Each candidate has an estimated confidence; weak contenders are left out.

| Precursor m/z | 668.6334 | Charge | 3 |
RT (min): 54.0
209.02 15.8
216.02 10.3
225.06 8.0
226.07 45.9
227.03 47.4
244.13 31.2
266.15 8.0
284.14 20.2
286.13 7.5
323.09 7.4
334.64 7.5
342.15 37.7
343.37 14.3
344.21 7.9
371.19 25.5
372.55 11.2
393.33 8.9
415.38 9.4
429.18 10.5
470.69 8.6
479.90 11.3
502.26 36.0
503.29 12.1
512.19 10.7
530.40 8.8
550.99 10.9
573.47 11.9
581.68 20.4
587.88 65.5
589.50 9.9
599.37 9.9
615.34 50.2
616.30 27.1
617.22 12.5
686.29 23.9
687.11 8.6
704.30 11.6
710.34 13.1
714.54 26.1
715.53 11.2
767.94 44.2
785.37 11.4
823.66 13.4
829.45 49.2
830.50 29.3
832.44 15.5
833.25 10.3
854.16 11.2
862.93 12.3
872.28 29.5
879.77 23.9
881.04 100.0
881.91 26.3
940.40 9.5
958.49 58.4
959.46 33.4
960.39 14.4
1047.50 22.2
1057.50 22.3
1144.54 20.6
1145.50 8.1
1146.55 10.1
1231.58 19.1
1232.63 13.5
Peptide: ENPEDSTSSVEDVLMSHK, almost certain
PTMs: none | Calculated mass: 2002.8790 Da | Intensity explained: 61% | Order not fixed by the main ion series: E1-N2, S6-T7, H17-K18
Ions assigned: 216.02 a2, 226.07 b2-H2O, 244.13 b2, 266.15 y2-H2O, 284.14 y2, 323.09 b3-H2O, 371.19 y3, 415.38 y7 2+, 479.90 y8 2+, 502.26 y4, 503.29 y4 13C, 587.88 y16 3+, 615.34 y5, 686.29 b13-H2O 2+, 710.34 y13 2+, 714.54 y6, 715.53 y6 13C, 767.94 y14 2+, 829.45 y7, 830.50 y7 13C, 832.44 y15 2+, 881.04 y16 2+, 958.49 y8, 959.46 y8 13C, 1057.50 y9, 1144.54 y10, 1145.50 y10 13C, 1231.58 y11, 1232.63 y11 13C

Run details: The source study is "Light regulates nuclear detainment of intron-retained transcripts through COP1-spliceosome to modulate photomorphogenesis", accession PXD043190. Sampled organism(s): Arabidopsis thaliana. Conditions of this sample: genotype: DCS5 overexpression (YFP tag); treatment: immunoprecipitation bait DCS5 (YFP tag). Digestion was done with trypsin. The mass spectrometer used was Orbitrap Fusion, with HCD as the fragmentation method. MS2 resolution: low (0.5 m/z tolerance).